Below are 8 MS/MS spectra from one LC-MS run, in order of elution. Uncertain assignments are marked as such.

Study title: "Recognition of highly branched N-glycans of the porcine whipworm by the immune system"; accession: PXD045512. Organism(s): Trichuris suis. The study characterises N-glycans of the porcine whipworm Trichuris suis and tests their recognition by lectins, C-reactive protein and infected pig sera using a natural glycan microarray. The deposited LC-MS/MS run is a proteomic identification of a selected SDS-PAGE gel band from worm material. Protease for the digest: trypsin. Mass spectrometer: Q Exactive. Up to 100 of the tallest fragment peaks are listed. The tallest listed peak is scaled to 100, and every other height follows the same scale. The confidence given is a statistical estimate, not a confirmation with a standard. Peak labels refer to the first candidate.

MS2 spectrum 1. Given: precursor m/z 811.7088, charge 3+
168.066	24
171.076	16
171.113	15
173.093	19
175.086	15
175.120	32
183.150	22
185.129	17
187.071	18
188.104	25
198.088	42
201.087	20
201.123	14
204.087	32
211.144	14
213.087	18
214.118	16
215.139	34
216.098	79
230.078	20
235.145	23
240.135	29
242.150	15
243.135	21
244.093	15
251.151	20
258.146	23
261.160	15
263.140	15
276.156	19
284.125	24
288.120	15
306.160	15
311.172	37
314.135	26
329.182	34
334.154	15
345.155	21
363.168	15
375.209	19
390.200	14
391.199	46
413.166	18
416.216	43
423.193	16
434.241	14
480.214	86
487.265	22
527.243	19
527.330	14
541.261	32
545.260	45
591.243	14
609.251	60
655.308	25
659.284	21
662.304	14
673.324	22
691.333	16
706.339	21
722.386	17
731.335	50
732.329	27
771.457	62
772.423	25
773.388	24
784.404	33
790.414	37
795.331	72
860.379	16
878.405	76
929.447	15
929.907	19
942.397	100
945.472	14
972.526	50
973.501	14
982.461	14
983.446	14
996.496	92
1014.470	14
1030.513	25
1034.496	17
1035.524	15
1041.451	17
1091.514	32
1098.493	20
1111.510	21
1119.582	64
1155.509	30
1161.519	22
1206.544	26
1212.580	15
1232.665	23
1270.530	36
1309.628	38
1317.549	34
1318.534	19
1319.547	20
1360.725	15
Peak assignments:
a2	188.104
b2-H2O	198.088
int. GGV	214.118
b2	216.098
int. DGG	230.078
int. ADG	244.093
y2-H2O	258.146
y2	276.156
int. TAD	288.120
b3-H2O	311.172
b3	329.182
int. FTN-H2O	345.155
int. FTN	363.168
y4-CH4SO	416.216
y3	423.193
y4	480.214
y5-H2O	591.243
y5	609.251
b6-H2O	673.324
b6	691.333
y6-CH4SO	731.335
b7-NH3	773.388
b7	790.414
y6	795.331
y7-CH4SO	878.405
y7	942.397
y9-CH4SO	1034.496
y8	1041.451
y10-CH4SO	1091.514
y9	1098.493
y10	1155.509
y11-CH4SO	1206.544
y11	1270.530
Assignment: NTIFTNVAETADGGVFWEGM(ox)EK with an M+1 precursor
Certainty: firm
Monoisotopic mass: 2431.1002 Da
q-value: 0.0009
Source protein: phosphoenolpyruvate carboxykinase (GTP) (M513_02015, A0A085MIT4)

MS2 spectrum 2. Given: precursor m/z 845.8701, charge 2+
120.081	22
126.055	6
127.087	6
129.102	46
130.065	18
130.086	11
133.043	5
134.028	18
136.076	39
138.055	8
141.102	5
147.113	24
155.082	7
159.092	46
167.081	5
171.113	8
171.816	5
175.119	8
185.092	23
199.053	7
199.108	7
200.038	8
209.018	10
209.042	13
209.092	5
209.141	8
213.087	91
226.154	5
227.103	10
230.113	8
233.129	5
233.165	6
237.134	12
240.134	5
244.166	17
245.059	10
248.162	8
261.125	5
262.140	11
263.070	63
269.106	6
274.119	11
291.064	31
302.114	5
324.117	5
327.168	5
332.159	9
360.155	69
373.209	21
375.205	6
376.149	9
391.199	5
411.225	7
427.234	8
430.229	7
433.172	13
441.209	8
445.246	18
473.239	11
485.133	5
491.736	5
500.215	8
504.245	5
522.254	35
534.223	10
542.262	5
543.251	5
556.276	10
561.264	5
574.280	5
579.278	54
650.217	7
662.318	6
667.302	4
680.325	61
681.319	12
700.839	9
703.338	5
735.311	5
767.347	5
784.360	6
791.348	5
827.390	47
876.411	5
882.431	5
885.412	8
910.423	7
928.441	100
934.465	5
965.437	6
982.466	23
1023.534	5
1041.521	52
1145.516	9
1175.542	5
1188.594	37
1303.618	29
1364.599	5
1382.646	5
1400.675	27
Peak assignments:
immonium F	120.081
y1-H2O	129.102
y1-NH3	130.086
a1	133.043
immonium Y	136.076
y1	147.113
y2	262.140
int. PDF	360.155
int. PYD	376.149
int. GPYD	433.172
int. PDFL	473.239
y4-H2O	504.245
y4	522.254
y5-H2O	561.264
y5	579.278
y6-H2O	662.318
y6	680.325
y12^2	700.839
y7	827.390
y8-H2O	910.423
y8	928.441
y9	1041.521
y10	1188.594
y11	1303.618
y12	1400.675
Assignment: C(cam)EPDFLTFTGPYDK with an M+1 precursor
Certainty: good
Monoisotopic mass: 1688.7392 Da
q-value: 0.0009
Source protein: Major sperm protein (M513_10779, A0A085MYI8)

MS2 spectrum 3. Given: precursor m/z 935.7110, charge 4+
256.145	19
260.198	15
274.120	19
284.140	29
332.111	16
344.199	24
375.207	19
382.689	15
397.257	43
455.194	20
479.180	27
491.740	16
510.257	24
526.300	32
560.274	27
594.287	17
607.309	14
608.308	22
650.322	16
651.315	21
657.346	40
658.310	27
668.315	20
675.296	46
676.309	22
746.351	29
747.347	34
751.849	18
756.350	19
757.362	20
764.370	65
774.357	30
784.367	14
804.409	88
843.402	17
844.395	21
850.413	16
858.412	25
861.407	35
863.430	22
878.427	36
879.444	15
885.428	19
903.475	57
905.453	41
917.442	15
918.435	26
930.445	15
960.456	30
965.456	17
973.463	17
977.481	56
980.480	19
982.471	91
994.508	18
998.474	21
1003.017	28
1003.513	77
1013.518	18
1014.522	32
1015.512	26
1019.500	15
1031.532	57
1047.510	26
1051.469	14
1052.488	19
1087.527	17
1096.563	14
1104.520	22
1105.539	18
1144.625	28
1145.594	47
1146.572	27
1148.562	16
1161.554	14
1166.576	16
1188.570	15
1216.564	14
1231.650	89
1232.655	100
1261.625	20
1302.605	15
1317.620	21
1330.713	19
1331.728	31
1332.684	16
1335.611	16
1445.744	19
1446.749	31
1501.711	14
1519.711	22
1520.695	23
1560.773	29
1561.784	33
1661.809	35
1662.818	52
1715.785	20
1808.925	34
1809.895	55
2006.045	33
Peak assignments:
y2	260.198
int. TDD	332.111
int. PVF	344.199
b7^2	375.207
y3	397.257
int. FTDD	479.180
y4	526.300
int. PVFTD	560.274
b12-H2O^2	650.322
y5	657.346
int. PVFTDD	675.296
b14^2	774.357
y6	804.409
b8	863.430
y7	903.475
prec-H2O^4	930.445
b9-NH3	960.456
b9	977.481
y17-NH3^2	994.508
y17^2	1003.017
y17^2 M+1	1003.513
y8-H2O	1013.518
y8-NH3	1014.522
y8	1031.532
y9	1144.625
y10	1231.650
y10 M+1	1232.655
b12	1317.620
y11	1330.713
y12	1445.744
y12 M+1	1446.749
y13	1560.773
y13 M+1	1561.784
y14	1661.809
y14 M+1	1662.818
b17-NH3	1715.785
y15	1808.925
Assignment: VNPSLTHNNPWGTEGGAPVFTDDVSLQVFMEHLK with an M+3 precursor
Certainty: firm
Monoisotopic mass: 3735.7991 Da
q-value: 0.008

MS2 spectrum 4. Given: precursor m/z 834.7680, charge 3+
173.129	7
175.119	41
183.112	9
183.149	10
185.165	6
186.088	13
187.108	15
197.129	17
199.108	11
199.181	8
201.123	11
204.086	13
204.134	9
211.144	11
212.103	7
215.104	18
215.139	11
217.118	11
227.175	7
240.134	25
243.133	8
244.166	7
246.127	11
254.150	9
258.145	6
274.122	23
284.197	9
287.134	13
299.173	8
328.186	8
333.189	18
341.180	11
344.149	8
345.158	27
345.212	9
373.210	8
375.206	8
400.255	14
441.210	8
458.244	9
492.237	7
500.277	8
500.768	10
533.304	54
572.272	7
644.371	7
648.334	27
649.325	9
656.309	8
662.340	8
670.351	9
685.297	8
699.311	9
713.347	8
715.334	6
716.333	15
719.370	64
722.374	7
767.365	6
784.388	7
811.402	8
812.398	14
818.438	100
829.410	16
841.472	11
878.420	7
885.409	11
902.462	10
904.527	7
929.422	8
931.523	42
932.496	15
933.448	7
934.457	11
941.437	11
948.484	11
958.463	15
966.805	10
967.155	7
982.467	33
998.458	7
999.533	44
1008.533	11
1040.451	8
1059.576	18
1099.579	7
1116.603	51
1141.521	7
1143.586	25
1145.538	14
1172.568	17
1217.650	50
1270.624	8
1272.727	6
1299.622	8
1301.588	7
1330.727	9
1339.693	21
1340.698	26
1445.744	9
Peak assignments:
int. SI-CO	173.129
y1	175.119
int. SI-H2O	183.112
int. GQ	186.088
int. VD-CO	187.108
int. IT-H2O	197.129
int. SI	201.123
int. VD	215.104
int. IT	215.139
int. SGI-H2O	240.134
int. IE	243.133
a2	246.127
int. SGI	258.145
b2	274.122
int. IVA	284.197
int. TGQ	287.134
int. AIN	299.173
int. VDI	328.186
y3	333.189
b3	345.158
b4	458.244
y5	533.304
y6	648.334
b7-NH3	699.311
b7	716.333
y7	719.370
b8-H2O	811.402
b8-NH3	812.398
y8	818.438
b8	829.410
y9	931.523
b9-NH3	941.437
b9	958.463
y10	1059.576
y11-NH3	1099.579
y11	1116.603
b11	1172.568
y12	1217.650
y13	1330.727
y14	1445.744
Assignment: VC(pam)AINSGIEVDITGQIVADSIGTR
Certainty: fair

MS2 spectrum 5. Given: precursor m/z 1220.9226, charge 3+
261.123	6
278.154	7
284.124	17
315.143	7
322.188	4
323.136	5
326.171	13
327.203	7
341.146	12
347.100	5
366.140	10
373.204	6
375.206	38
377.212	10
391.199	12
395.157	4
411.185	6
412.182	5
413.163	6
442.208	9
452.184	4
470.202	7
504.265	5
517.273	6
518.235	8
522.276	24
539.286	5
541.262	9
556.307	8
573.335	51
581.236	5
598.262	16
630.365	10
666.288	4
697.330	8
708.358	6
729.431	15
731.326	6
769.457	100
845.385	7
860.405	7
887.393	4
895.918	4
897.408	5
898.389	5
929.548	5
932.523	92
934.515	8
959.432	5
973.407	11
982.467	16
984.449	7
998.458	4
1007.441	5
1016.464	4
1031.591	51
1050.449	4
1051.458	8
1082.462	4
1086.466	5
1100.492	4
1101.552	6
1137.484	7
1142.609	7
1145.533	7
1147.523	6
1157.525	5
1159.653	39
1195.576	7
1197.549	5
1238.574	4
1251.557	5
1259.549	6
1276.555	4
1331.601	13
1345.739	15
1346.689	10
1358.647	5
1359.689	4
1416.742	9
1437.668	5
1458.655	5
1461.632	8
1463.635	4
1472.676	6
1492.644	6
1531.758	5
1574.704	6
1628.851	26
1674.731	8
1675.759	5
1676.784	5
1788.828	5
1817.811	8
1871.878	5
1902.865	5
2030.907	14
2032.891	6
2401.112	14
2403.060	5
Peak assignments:
int. YP	261.123
int. PDA	284.124
int. NEP-H2O	323.136
int. PVE	326.171
int. NEP	341.146
y3	377.212
int. QVY	391.199
int. PDAW	470.202
b6	539.286
y5-NH3	556.307
y5	573.335
int. PDAWQ	598.262
int. PDAWQV	697.330
y7	769.457
y8	932.523
b18-H2O^2	1007.441
b18^2	1016.464
y9	1031.591
y10-NH3	1142.609
y10	1159.653
b11	1195.576
y11	1345.739
b12	1358.647
y12	1416.742
y14	1628.851
b15	1675.759
b16	1788.828
b17	1902.865
Assignment: AAAPVESFWVHYN(deam)SDINEPDAWQVYPVPVTTR with an M+1 precursor
Certainty: tentative
Competing matches: AAAPVESFWVHYNSDIN(deam)EPDAWQVYPVPVTTR with an M+1 precursor, speculative; AAAPVESFWVHYNSDINEPDAWQVYPVPVTTR with an M+2 precursor, speculative
The 1 Da shift has two readings: isotope or deamidation.

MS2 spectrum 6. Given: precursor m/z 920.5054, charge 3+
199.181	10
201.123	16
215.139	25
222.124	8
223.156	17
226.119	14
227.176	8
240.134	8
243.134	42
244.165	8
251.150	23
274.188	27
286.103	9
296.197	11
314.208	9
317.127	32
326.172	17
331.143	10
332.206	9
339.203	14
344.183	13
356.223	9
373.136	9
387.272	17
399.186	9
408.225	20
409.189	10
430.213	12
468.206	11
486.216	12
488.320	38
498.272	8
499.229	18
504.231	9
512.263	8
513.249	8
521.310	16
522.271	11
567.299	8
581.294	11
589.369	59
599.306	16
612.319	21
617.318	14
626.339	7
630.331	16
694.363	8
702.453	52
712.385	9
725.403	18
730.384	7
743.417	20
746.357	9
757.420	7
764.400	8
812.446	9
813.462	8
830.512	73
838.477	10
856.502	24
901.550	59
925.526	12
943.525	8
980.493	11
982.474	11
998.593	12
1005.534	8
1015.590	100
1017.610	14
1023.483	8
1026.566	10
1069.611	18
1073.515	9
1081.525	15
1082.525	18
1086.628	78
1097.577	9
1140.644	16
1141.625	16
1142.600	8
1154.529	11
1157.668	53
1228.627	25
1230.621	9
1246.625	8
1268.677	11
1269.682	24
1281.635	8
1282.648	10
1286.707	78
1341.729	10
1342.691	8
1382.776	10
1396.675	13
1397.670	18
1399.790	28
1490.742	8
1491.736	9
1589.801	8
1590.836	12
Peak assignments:
int. IL-CO	199.181
int. LS	201.123
int. LT	215.139
int. IL	227.176
int. IE	243.134
y2	274.188
int. LSI-H2O	296.197
int. LSI	314.208
b3	317.127
int. GC(cam)L	331.143
y3	387.272
b4	430.213
y4	488.320
b5-H2O	499.229
y5	589.369
b6-H2O	612.319
b6	630.331
y6	702.453
b7-H2O	725.403
b7	743.417
y7	830.512
b8	856.502
y8	901.550
b9-H2O	925.526
b9	943.525
y9	1015.590
y10-NH3	1069.611
y10	1086.628
y11-NH3	1140.644
y11	1157.668
b12-H2O	1228.627
b12	1246.625
y12-NH3	1269.682
y12	1286.707
y13-NH3	1382.776
y13	1399.790
Assignment: VGC(cam)LSILLSSESLIEAANAQLTTIVR with an M+1 precursor
Certainty: firm
Monoisotopic mass: 2757.4946 Da
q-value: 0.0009
Source protein: Aspartate aminotransferase (M513_05696, A0A085M886)

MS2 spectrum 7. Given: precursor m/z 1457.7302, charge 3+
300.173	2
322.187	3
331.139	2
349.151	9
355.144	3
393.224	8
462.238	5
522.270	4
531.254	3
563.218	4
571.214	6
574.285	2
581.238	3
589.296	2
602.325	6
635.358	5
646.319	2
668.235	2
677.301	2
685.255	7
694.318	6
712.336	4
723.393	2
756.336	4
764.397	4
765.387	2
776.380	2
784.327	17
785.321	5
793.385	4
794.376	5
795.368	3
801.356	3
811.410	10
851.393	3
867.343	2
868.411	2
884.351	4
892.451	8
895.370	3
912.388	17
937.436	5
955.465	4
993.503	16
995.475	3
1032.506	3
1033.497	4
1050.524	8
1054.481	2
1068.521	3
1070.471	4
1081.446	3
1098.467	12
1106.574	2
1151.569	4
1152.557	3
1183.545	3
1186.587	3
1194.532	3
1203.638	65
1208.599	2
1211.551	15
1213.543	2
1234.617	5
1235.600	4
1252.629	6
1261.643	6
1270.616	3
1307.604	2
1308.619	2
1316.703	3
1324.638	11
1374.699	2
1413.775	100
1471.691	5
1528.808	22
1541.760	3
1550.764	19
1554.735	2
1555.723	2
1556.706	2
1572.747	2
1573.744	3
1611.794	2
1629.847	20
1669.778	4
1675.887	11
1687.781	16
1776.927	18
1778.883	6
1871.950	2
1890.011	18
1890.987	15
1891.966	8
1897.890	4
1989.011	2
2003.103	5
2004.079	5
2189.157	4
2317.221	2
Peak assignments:
int. WI	300.173
y2	322.187
b3-H2O	331.139
b3	349.151
int. PPC(cam)	355.144
y3	393.224
b4	462.238
y4	522.270
b5-H2O	531.254
y11^2	602.325
y5	635.358
b6-H2O	694.318
b6	712.336
y6	764.397
b7-H2O	793.385
b7-NH3	794.376
b7	811.410
b8-NH3	851.393
b8	868.411
y8	892.451
b9-H2O	937.436
b9	955.465
y9	993.503
b10-H2O	1050.524
b10	1068.521
y10	1106.574
b11-H2O	1151.569
b11-NH3	1152.557
y11-NH3	1186.587
y11	1203.638
b12-H2O	1252.629
b12	1270.616
y12	1316.703
y13	1413.775
y14	1528.808
y27-H2O^2	1541.760
y27^2	1550.764
y15	1629.847
y16	1776.927
y17	1890.011
y18	2003.103
y19	2189.157
y20	2317.221
Assignment: NSFISYVGSLTTPPC(cam)SENVQWILFTDPIPITGAELEAFR with an M+1 precursor
Certainty: firm
Monoisotopic mass: 4369.1617 Da
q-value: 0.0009

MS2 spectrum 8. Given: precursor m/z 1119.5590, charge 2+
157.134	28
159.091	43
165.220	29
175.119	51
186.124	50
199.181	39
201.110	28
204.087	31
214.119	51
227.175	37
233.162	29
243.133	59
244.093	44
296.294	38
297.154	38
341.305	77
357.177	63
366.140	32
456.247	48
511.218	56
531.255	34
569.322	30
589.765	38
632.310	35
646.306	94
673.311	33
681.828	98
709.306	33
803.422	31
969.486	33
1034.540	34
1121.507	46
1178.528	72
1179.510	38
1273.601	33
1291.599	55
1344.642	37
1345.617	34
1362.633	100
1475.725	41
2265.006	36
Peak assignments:
b6-H2O	531.255
b7	709.306
b12	1121.507
b13	1178.528
b14-H2O	1273.601
b14	1291.599
b15-H2O	1344.642
b15-NH3	1345.617
b15	1362.633
b16	1475.725
Assignment: YGIGSAC(cam)IGGGQGIAILLEN(deam)VSS with an M+1 precursor
Certainty: good
Monoisotopic mass: 2236.1045 Da
Source protein: Acetyl-CoA C-acetyltransferase (M513_10372, A0A085NEL3)